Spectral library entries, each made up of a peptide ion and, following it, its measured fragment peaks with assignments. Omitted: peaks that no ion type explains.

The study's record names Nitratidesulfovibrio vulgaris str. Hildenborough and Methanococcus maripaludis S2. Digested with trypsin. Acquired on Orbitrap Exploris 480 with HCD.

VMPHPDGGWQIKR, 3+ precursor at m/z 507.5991
101.072   75 "immonium Q" / 104.053   122 "immonium M" / 110.072   331 "immonium H" / 159.092   121 "immonium W" / 175.120   239 "y1" / 203.122   552 "a2" / 207.125   220 "PH-CO internal" / 231.118   103 "b2" / 235.120   992 "PH internal" / 303.216   68 "y2" /
398.545   269 "y10^3" / 416.301   109 "y3" / 422.746   110 "y7^2" / 430.897   223 "y11^3" / 519.783   73 "y9-H2O^2" / 520.278   91 "y9-NH3^2" / 528.785   1000 "y9^2" / 544.360   155 "y4" / 588.310   154 "y10-H2O^2" / 597.315   248 "y10^2" /
645.841   242 "y11^2" / 844.485   240 "y7" / 959.510   166 "y8" / 1056.564   952 "y9"
Assignment confidence: 0.99

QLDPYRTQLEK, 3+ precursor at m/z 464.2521
101.072   47 "a1" / 102.056   38 "immonium E" / 129.103   153 "y1-H2O" / 130.087   126 "y1-NH3" / 136.076   31 "immonium Y" / 147.113   177 "y1" / 214.156   63 "a2" / 224.140   45 "b2-H2O" / 225.124   109 "b2-NH3" / 242.152   21 "b2" /
258.146   62 "y2-H2O" / 276.157   48 "y2" / 339.167   151 "b3-H2O" / 340.151   40 "b3-NH3" / 345.526   108 "y8^3" / 387.727   29 "y6^2" / 389.240   32 "y3" / 458.248   292 "prec-H2O^3" / 469.261   111 "y7^2" / 492.751   100 "b8-H2O^2" /
508.782   47 "y8-H2O^2" / 517.787   1000 "y8^2" / 549.295   65 "b9-H2O^2" / 575.302   233 "y9^2" / 613.812   89 "b10-H2O^2" / 618.348   32 "y5" / 622.819   31 "b10^2" / 646.329   47 "PYRTQ internal" / 759.412   69 "PYRTQL internal" / 874.444   21 "b7" /
937.522   21 "y7"
Assignment confidence: 0.99